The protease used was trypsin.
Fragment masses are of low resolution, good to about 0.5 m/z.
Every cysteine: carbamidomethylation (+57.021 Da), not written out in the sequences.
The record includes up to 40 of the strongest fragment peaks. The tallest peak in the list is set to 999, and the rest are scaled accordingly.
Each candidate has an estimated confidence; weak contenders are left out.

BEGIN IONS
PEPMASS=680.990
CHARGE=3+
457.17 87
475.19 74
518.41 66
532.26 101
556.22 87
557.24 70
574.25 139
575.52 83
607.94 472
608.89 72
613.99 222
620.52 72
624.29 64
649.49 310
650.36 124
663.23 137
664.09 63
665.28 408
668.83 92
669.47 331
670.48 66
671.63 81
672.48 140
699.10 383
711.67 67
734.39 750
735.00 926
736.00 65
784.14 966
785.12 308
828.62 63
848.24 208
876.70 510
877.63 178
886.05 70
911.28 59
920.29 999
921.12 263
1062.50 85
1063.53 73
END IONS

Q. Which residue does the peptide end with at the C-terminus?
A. Arginine, written R.

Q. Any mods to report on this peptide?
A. Negative.

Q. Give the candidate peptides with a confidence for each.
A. SDSGQVAVFDATNTTESRR (confidence 99%)

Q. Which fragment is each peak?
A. 457.17 (b5-H2O), 475.19 (b5), 518.41 (y9^2+), 556.22 (b6-H2O), 574.25 (b6), 613.99 (y17^3+), 649.49 (y11^2+), 699.10 (y12^2+), 734.39 (y13^2+), 784.14 (y14^2+), 848.24 (y15^2+), 876.70 (y16^2+), 920.29 (y17^2+)